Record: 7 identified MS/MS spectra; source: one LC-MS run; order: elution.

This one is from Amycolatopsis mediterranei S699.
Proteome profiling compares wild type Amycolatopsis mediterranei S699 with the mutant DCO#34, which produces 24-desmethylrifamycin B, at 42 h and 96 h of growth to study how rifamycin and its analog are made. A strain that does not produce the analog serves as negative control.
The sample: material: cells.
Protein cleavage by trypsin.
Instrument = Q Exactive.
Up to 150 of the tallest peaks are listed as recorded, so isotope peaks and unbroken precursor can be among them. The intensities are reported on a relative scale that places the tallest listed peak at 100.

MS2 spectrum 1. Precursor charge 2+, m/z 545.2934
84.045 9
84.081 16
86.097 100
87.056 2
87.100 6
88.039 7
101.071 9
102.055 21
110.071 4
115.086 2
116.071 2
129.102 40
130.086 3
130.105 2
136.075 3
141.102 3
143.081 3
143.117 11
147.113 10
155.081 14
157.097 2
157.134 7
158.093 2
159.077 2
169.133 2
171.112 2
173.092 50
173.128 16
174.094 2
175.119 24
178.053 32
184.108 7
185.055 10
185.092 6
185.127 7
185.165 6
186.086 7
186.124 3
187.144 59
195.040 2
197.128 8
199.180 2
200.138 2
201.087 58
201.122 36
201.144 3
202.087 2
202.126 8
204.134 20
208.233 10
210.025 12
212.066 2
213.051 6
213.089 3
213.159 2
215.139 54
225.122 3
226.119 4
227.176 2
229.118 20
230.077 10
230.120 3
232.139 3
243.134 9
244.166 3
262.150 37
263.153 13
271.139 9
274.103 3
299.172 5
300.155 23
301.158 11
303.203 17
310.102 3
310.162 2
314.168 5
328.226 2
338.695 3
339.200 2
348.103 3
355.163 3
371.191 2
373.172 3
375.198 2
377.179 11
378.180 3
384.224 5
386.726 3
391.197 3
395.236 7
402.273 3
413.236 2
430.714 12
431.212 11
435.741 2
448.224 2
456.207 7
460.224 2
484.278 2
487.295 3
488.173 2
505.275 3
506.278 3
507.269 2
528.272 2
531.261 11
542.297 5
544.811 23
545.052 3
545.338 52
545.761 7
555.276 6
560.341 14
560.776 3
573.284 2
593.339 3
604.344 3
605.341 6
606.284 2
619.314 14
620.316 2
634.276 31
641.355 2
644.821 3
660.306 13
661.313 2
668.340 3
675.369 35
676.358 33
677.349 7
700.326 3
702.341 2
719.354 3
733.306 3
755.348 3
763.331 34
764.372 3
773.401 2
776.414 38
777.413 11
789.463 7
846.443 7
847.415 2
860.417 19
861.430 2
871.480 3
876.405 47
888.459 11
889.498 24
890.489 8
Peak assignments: 147.113 = y1+, 204.134 = y2+, 303.203 = y3+, 402.273 = y4+, 560.341 = y6+, 675.369 = y7+, 776.414 = y8+, 889.498 = y9+, 201.087 = b2+, 314.168 = b3+, 129.102 = y1-H2O+, 130.086 = y1-NH3+, 186.124 = y2-H2O+, 871.480 = y9-H2O+, 173.092 = a2+, 274.103 = internal-TDG, 373.172 = internal-DGTV, 84.045 = imm(E-H2O), 84.081 = imm(K-NH3), 86.097 = imm(L/I), 88.039 = imm(D), 102.055 = imm(E), 87.100 = imm(L/I) 13C, 130.105 = y1-H2O+ 13C, 174.094 = a2+ 13C, 777.413 = y8+ 13C
Top candidate: AELTDGTVVGK - 0.99
PTMs: none | Calculated mass: 1088.5714 Da | Precursor mass error: +0.8 ppm | Share of listed intensity explained: 32% | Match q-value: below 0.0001 | Order taken from the database: A1-E2, G6-T7

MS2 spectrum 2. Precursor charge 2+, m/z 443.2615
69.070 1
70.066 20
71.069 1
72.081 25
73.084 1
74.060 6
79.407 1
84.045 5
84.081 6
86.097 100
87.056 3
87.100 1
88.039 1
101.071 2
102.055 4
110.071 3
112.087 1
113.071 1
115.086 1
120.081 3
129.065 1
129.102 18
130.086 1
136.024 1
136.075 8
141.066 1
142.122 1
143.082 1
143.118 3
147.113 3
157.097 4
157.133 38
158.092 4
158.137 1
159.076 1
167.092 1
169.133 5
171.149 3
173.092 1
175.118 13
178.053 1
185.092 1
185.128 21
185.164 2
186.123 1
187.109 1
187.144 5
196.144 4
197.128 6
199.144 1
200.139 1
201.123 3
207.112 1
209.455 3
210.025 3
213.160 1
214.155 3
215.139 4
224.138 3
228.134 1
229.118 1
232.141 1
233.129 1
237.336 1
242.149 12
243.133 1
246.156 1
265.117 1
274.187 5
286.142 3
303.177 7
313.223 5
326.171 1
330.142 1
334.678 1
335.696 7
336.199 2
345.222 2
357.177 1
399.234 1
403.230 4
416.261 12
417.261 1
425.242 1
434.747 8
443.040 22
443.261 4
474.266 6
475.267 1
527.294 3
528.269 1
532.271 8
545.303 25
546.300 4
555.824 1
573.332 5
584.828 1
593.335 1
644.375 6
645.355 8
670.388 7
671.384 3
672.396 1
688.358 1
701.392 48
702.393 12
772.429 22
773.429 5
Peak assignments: 175.118 = y1+, 246.156 = y2+, 303.177 = y3+, 416.261 = y4+, 545.303 = y5+, 644.375 = y6+, 701.392 = y7+, 772.429 = y8+, 185.128 = b2+, 242.149 = b3+, 158.092 = y1-NH3+, 399.234 = y4-NH3+, 527.294 = y5-H2O+, 224.138 = b3-H2O+, 157.133 = a2+, 214.155 = a3+, 434.747 = p-NH3++, 443.261 = p++, 101.071 = internal-AG-CO, 129.065 = internal-AG, 129.102 = internal-GV-CO, 157.097 = internal-GV, 201.123 = internal-VE-CO, 215.139 = internal-EL-CO, 228.134 = internal-AGV, 229.118 = internal-VE, 243.133 = internal-EL, 357.177 = internal-AGVE, 72.081 = imm(V), 84.045 = imm(E-H2O), 86.097 = imm(L/I), 102.055 = imm(E), 112.087 = imm(R-NH3), 73.084 = imm(V) 13C, 87.100 = imm(L/I) 13C, 158.137 = a2+ 13C, 417.261 = y4+ 13C, 702.393 = y7+ 13C, 773.429 = y8+ 13C
Top candidate: LAGVELGAR - 0.99
PTMs: none | Calculated mass: 884.5080 Da | Precursor mass error: +0.5 ppm | Share of listed intensity explained: 66% | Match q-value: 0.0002 | Order taken from the database: none

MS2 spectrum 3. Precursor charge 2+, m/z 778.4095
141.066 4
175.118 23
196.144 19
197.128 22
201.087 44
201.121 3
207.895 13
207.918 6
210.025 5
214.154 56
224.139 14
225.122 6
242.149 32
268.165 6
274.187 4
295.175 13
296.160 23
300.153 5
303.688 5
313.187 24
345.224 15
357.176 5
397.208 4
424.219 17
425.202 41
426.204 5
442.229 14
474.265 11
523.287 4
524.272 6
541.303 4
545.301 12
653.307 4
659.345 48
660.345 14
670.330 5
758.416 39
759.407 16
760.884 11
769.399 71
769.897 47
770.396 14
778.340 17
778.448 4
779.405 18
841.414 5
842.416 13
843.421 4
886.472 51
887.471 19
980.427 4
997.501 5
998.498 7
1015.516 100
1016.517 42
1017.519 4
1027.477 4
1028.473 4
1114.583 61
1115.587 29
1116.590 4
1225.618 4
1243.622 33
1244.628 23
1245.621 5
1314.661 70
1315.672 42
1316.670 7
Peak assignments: 175.118 = y1+, 274.187 = y2+, 345.224 = y3+, 474.265 = y4+, 545.301 = y5+, 659.345 = y6+, 758.416 = y7+, 886.472 = y8+, 1015.516 = y9+, 1114.583 = y10+, 1243.622 = y11+, 1314.661 = y12+, 242.149 = b2+, 313.187 = b3+, 442.229 = b4+, 997.501 = y9-H2O+, 1225.618 = y11-H2O+, 224.139 = b2-H2O+, 225.122 = b2-NH3+, 295.175 = b3-H2O+, 296.160 = b3-NH3+, 424.219 = b4-H2O+, 425.202 = b4-NH3+, 523.287 = b5-H2O+, 524.272 = b5-NH3+, 653.307 = b6-NH3+, 214.154 = a2+, 769.399 = p-H2O++, 201.087 = internal-AE, 300.153 = internal-AEV, 357.176 = internal-VEQ, 426.204 = b4-NH3+ 13C, 660.345 = y6+ 13C, 769.897 = p-H2O++ 13C, 770.396 = p-H2O++ 13C2, 887.471 = y8+ 13C, 1016.517 = y9+ 13C, 1017.519 = y9+ 13C2, 1115.587 = y10+ 13C, 1116.590 = y10+ 13C2, 1244.628 = y11+ 13C, 1245.621 = y11+ 13C2, 1315.672 = y12+ 13C, 1316.670 = y12+ 13C2
Top candidate: QLAEVEQVNAEAVR - 0.99
PTMs: none | Calculated mass: 1554.8002 Da | Precursor mass error: +2.7 ppm | Share of listed intensity explained: 84% | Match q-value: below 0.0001 | Order taken from the database: Q1-L2

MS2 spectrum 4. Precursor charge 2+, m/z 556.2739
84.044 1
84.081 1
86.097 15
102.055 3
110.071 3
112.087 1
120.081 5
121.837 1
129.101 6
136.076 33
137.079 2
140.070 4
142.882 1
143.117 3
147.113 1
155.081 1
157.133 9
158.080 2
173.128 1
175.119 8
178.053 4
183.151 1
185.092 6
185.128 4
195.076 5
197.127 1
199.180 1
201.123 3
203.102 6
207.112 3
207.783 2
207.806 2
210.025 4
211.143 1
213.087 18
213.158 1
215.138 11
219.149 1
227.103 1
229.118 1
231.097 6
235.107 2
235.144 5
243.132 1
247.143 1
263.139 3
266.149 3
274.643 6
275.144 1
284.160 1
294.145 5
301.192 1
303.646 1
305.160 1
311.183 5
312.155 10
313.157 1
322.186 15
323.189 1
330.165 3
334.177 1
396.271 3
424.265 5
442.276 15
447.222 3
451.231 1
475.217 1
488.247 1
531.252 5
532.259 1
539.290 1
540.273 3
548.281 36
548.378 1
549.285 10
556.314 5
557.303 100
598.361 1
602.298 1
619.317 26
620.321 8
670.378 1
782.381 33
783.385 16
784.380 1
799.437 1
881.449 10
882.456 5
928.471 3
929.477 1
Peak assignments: 175.119 = y1+, 322.186 = y2+, 451.231 = y3+, 548.281 = y4+, 274.643 = y4++, 619.317 = y5+, 782.381 = y6+, 881.449 = y7+, 231.097 = b2+, 330.165 = b3+, 305.160 = y2-NH3+, 531.252 = y4-NH3+, 213.087 = b2-H2O+, 312.155 = b3-H2O+, 475.217 = b4-H2O+, 102.055 = a1+, 203.102 = a2+, 173.128 = internal-TV-CO, 201.123 = internal-TV, 207.112 = internal-YA-CO, 227.103 = internal-PE, 235.107 = internal-YA, 235.144 = internal-VY-CO, 263.139 = internal-VY, 334.177 = internal-VYA, 84.044 = imm(E-H2O), 112.087 = imm(R-NH3), 120.081 = imm(F), 136.076 = imm(Y), 137.079 = imm(Y) 13C, 275.144 = y4++ 13C, 313.157 = b3-H2O+ 13C, 323.189 = y2+ 13C, 532.259 = y4-NH3+ 13C, 549.285 = y4+ 13C, 620.321 = y5+ 13C, 783.385 = y6+ 13C, 882.456 = y7+ 13C
Top candidate: ETVYAPEFR - 0.99
PTMs: none | Calculated mass: 1110.5346 Da | Precursor mass error: -1.2 ppm | Share of listed intensity explained: 54% | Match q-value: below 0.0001 | Order taken from the database: E1-T2

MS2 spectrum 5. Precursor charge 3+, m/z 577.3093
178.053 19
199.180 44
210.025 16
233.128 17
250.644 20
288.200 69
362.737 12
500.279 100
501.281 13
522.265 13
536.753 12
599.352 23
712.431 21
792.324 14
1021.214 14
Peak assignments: 288.200 = y2+, 500.279 = y4+, 250.644 = y4++, 599.352 = y5+, 712.431 = y6+, 199.180 = a2+, 501.281 = y4+ 13C
Top candidate: LLPYWESEIVPDLR - 0.90
PTMs: none | Calculated mass: 1728.9087 Da | Precursor mass error: -1.5 ppm | Share of listed intensity explained: 71% | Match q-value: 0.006 | Order taken from the database: L1-E8, P11-D12, L13-R14

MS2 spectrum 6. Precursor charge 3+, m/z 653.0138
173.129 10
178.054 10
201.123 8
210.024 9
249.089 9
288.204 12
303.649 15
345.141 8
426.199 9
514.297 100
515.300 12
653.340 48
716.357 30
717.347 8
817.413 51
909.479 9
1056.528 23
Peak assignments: 288.204 = y2+, 514.297 = y4+, 716.357 = y6+, 817.413 = y7+, 345.141 = b4+, 426.199 = b5-H2O+, 173.129 = internal-TV-CO, 201.123 = internal-TV, 515.300 = y4+ 13C
Top candidate: AGDTVITVVGNLTSDPELR - 0.90
PTMs: none | Calculated mass: 1956.0164 Da | Precursor mass error: +1.6 ppm | Share of listed intensity explained: 65% | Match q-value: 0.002 | Order taken from the database: A1-T4, V5-L12, S14-D15, P16-E17, L18-R19

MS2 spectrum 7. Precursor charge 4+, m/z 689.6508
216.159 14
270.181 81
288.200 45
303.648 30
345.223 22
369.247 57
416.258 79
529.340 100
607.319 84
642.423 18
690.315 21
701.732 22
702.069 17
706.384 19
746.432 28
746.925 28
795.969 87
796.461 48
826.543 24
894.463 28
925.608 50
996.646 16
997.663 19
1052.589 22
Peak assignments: 345.223 = y3+, 416.258 = y4+, 529.340 = y5+, 642.423 = y6+, 826.543 = y8+, 925.608 = y9+, 996.646 = y10+, 746.432 = y15++, 795.969 = y16++, 701.732 = y21+++, 796.461 = y24+++, 270.181 = b3+, 369.247 = b4+, 1052.589 = b11+, 702.069 = y21+++ 13C
Top candidate: GVLVVNAPTSNIVSAAEHAVALLLAVAR - 0.90
PTMs: none | Calculated mass: 2754.5756 Da | Precursor mass error: -0.5 ppm | Share of listed intensity explained: 70% | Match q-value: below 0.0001 | Order taken from the database: G1-L3, V5-A7, P8-N11, S14-H18, A21-L22, V26-R28